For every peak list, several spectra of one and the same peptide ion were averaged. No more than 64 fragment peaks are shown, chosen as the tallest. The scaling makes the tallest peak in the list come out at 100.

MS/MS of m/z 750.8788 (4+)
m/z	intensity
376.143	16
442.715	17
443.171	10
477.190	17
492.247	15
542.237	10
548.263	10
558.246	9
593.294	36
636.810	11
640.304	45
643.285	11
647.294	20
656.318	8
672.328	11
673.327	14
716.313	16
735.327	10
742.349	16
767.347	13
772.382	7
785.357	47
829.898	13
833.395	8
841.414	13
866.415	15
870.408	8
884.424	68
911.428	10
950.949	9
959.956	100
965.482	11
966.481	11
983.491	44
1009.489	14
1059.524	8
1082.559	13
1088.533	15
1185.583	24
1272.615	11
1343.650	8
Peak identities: y17^2+ 959.956, b8 884.424, b7 785.357, y17^3+ 640.304, b9 983.491, y10^2+ 593.294, y10 1185.583, internal PYDTVA 647.294, internal PYDT 477.190, internal PYD 376.143, b8-18 866.415, y9 1088.533, y18^2+ 1009.489, y18^3+ 673.327, b10 1082.559, b7-18 767.347, y15^2+ 829.898, b9-18 M+1 966.481, y11^2+ 636.810, b9-18 965.482, y12^2+ 672.328, y11 1272.615, internal PTDE 443.171, internal PTDEV 542.237, y16^2+ 911.428, y17-18^2+ 950.949, y12 1343.650, b6 656.318, y14^2+ 772.382
Assignment: IQTPTDEVVVPYDTVASPPEDLEETKK 0.90
Calculated mass: 2999.4863 Da; Explained intensity: 82%; Bonds covered: 12 of 26; Stretches of unproven order: I1-D6, T14-V15, P19-K27

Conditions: Organism(s): Zea mays. For these spectra the fragmentation method was CID.